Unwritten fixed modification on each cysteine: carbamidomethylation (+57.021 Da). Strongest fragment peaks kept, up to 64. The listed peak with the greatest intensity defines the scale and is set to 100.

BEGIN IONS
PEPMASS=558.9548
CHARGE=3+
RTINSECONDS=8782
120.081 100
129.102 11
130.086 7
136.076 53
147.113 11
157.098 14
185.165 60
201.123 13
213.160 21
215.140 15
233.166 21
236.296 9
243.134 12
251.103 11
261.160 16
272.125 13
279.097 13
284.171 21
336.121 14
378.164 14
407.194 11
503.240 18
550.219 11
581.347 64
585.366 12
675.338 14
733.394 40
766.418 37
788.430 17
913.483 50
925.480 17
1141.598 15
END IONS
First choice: VGDYVDIFANPSIHK, probability 0.99
Mods: none
Calculated monoisotopic mass: 1673.8413 Da
Mass error: +0.7 ppm
Share of listed intensity explained: 66%
Bonds covered: 8 of 14
Source protein: RL21, ribosomal protein 21, 60S large ribosomal subunit (RL21, B5YNM6)
Measured neutral mass: 1673.843 Da
Order taken from the database: V1-G2, Y4-V5, D6-I7, A9-N10, P11-I13
Interpreted peaks: 147.113 (y1), 284.171 (y2), 581.347 (y5), 766.418 (y7), 913.483 (y8), 1141.598 (y10), 157.098 (b2), 272.125 (b3), 130.086 (y1-17), 129.102 (a2), 201.123 (internal-SI), 233.166 (internal-IF-28), 251.103 (internal-DY-28), 261.160 (internal-IF), 279.097 (internal-DY), 336.121 (internal-GDY), 378.164 (internal-DYV), 120.081 (F immonium), 136.076 (Y immonium)

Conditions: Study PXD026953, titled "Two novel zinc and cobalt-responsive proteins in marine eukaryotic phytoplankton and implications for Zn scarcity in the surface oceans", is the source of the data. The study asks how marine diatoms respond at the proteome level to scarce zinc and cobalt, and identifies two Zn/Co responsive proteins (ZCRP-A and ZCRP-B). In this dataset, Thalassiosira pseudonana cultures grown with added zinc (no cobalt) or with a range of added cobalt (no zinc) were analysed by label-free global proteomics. Log-phase biomass pooled from duplicate cultures; SDS/HEPES lysis, DTT/iodoacetamide, magnetic bead (SP3-like) cleanup, overnight trypsin digestion; reverse-phase LC-MS/MS on a Q Exactive, technical triplicate injections, spectral counting. The sample: organism: Thalassiosira pseudonana; strain: CCMP1335; material: whole cells; treatment: zinc added (no cobalt); time: log phase; medium: EDTA-buffered trace metal seawater medium. Proteins were cut into peptides with trypsin. The experiment used Q Exactive as its mass spectrometer.